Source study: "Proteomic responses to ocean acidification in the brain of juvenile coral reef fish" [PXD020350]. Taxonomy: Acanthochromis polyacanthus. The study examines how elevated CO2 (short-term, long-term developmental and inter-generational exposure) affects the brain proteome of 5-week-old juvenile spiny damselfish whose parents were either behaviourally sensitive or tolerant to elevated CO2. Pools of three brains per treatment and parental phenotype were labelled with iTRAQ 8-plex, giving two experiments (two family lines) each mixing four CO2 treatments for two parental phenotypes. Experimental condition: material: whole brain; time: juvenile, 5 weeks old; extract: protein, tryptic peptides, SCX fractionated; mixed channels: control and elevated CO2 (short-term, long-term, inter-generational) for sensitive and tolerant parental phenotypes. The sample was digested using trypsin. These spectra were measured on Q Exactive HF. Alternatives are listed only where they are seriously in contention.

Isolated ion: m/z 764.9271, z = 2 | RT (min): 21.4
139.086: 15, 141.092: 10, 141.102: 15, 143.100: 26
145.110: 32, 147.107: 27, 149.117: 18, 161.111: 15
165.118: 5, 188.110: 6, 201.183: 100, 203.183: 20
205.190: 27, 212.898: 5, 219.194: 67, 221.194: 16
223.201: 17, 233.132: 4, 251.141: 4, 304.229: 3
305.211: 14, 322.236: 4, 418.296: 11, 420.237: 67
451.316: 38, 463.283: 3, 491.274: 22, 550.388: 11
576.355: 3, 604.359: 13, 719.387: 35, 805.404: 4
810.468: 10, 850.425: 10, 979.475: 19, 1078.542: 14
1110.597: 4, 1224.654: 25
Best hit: [+304.2054]-DALDMEVK[+304.2054] [firm]
Modifications: an iTRAQ 8-plex tag on the N-terminus and an iTRAQ 8-plex tag on K8; Molecular formula: C52[13C]14H113N15[15N]2O21S; Theoretical neutral mass: 1527.8428 Da; Explained intensity: 35%; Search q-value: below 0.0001; Measured neutral mass: 1527.840 Da; Stretches of unproven order: none
Fragment annotation: 305.211 is tag ion; 420.237 is b1; 451.316 is y1; 463.283 is a2; 491.274 is b2; 550.388 is y2; 576.355 is a3; 604.359 is b3; 719.387 is b4; 810.468 is y4; 850.425 is b5; 979.475 is b6; 1078.542 is b7